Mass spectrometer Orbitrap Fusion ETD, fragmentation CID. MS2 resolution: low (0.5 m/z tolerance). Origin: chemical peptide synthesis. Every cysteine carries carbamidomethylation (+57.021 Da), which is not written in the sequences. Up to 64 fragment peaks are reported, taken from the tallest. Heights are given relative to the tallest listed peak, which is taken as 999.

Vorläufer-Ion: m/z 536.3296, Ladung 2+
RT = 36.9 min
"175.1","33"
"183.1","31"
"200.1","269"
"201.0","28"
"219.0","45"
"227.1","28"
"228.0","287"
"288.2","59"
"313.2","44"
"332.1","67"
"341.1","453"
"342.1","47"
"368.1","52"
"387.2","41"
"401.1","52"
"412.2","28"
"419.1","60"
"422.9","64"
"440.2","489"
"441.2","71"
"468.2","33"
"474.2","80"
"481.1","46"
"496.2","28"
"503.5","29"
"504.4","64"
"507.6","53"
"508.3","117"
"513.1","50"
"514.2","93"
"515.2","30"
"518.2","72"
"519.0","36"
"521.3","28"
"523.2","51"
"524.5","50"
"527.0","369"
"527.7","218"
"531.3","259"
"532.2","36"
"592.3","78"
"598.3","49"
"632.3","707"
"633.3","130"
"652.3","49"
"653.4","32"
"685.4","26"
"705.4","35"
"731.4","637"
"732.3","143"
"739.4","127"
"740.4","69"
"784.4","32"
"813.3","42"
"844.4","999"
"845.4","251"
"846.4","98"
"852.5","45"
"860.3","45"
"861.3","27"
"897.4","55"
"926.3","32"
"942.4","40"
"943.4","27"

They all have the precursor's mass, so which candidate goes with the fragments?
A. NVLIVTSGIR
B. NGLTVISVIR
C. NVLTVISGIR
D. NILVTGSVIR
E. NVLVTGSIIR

NILVTGSVIR, option D. Compare the matched b and y ions: 6 for A, 8 for B, 5 for C, 16 for D and 6 for E.

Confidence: 0.99
Annotated peaks: 175.1 = y1, 200.1 = a2, 228.0 = b2, 288.2 = y2, 313.2 = a3, 341.1 = b3, 387.2 = y3, 412.2 = a4, 440.2 = b4, 441.2 = b4 M+1, 474.2 = y4, 514.2 = y5-17, 515.2 = y5-17 M+1, 523.2 = b5-18, 527.0 = precursor-18^2+, 531.3 = y5, 532.2 = y5 M+1, 598.3 = b6, 632.3 = y6, 633.3 = y6 M+1, 685.4 = b7, 731.4 = y7, 732.3 = y7 M+1, 784.4 = b8, 844.4 = y8, 845.4 = y8 M+1, 897.4 = b9